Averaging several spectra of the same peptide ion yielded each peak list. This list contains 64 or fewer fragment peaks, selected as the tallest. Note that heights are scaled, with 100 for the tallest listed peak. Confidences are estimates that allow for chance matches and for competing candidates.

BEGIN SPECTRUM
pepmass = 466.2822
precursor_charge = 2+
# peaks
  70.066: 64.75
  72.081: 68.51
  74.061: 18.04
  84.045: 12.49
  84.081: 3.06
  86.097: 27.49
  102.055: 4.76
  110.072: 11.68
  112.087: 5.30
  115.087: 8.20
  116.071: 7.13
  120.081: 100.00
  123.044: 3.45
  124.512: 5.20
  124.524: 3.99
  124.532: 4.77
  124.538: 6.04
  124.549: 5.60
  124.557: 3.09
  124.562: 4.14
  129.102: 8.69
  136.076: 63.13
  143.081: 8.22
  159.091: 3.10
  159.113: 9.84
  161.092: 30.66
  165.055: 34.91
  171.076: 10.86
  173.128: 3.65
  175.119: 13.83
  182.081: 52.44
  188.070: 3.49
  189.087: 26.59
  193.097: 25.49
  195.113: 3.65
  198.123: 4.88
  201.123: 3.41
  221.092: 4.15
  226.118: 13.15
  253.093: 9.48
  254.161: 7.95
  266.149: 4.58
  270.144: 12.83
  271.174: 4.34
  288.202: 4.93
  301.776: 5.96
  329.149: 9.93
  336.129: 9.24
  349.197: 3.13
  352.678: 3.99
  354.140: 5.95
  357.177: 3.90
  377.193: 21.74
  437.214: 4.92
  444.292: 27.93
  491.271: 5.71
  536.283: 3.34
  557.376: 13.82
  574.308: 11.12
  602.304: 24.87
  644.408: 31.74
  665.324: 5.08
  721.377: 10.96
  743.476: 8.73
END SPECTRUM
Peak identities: [(175.12, "y(1) +R"), (288.20, "y(2) +I"), (444.29, "y(4) +GV"), (557.38, "y(5) +L"), (644.41, "y(6) +S"), (743.48, "y(7) +V"), (189.09, "b(2) +TS"), (271.17, "y(2)-NH3"), (171.08, "b(2)-H2O"), (270.14, "b(3)-H2O"), (357.18, "b(4)-H2O"), (74.06, "a(1)"), (161.09, "a(2)"), (72.08, "immonium V"), (86.10, "immonium L/I"), (112.09, "immonium R-NH3")]
Interpretation: TSVSLGVIR
Match probability: 99%
Other possibilities: none
Modifications: none
Chemical formula: C40H74N12O13
Calculated monoisotopic mass: 930.5498 Da
Matched intensity: 33%
Bond coverage: 6 of 8
Protein match: Phosphate acetyltransferase (pta, P0A9M8)
Location: 17-25

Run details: The material is from Escherichia coli. Fragmentation | HCD.